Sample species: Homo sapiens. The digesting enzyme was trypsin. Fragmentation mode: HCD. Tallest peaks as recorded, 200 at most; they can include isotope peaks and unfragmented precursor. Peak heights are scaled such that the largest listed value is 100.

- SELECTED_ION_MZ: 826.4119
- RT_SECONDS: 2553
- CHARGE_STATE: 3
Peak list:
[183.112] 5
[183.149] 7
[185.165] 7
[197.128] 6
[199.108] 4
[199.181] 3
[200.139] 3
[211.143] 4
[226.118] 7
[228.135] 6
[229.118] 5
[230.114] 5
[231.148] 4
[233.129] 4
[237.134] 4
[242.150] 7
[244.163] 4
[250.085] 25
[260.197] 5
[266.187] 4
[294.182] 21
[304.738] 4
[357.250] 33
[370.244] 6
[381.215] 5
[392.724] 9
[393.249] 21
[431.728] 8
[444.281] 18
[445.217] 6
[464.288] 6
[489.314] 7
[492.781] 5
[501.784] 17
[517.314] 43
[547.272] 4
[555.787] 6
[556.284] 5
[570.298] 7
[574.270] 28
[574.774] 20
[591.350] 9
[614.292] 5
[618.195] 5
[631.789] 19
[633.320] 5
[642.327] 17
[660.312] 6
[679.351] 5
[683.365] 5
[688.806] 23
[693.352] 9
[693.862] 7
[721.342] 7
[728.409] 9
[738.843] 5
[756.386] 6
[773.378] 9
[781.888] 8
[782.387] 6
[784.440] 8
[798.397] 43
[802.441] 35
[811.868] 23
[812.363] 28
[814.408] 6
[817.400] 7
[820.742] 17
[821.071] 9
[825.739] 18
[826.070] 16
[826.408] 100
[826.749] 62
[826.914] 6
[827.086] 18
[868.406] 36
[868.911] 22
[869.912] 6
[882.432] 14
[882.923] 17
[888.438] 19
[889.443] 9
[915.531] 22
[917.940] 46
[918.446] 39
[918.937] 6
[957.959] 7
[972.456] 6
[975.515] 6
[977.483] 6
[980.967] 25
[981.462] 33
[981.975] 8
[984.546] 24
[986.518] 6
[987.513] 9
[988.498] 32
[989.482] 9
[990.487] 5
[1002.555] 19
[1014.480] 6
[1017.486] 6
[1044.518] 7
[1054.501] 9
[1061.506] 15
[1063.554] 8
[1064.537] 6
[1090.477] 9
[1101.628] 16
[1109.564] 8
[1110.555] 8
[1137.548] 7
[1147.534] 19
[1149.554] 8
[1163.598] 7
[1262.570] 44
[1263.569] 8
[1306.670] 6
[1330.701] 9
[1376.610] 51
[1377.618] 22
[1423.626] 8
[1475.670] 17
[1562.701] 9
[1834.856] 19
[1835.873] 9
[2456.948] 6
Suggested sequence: KGIAFPTSISVNN(deam)C(cam)VC(cam)HFSPLK - 90%
Molecular formula: C110H173N29O32S2
Cleavages seen: 15 of 21
Species: Homo sapiens
Measured neutral mass: 2476.214 Da
Order taken from the database: K1-A4, P6-S8, L21-K22
Peak annotations: int(PL-CO) = 183.149; int(PT) = 199.108; int(PL) = 211.143; int(GIA) = 242.150; y2 = 260.197; y3 = 357.250; b4 = 370.244; b8-H2O²⁺ = 392.724; y4 = 444.281; b10-H2O²⁺ = 492.781; b10²⁺ = 501.784; b5 = 517.314; y9²⁺ = 574.270; y9²⁺ M+1 = 574.774; y5 = 591.350; y10²⁺ = 631.789; y11²⁺ = 688.806; y6 = 728.409; b8-H2O = 784.440; b8 = 802.441; p-NH3³⁺ = 820.742; p-NH3³⁺ M+1 = 821.071; y7 = 888.438; y7 M+1 = 889.443; b9 = 915.531; y17-NH3²⁺ = 972.456; y17²⁺ = 980.967; y17²⁺ M+1 = 981.462; b10-H2O = 984.546; y8 = 987.513; b10 = 1002.555; b18²⁺ = 1017.486; y18²⁺ = 1054.501; b11 = 1101.628; y20-H2O²⁺ = 1137.548; y9 = 1147.534; y10 = 1262.570; y10 M+1 = 1263.569; b13 = 1330.701; y11 = 1376.610; y11 M+1 = 1377.618; y12 = 1475.670; y13 = 1562.701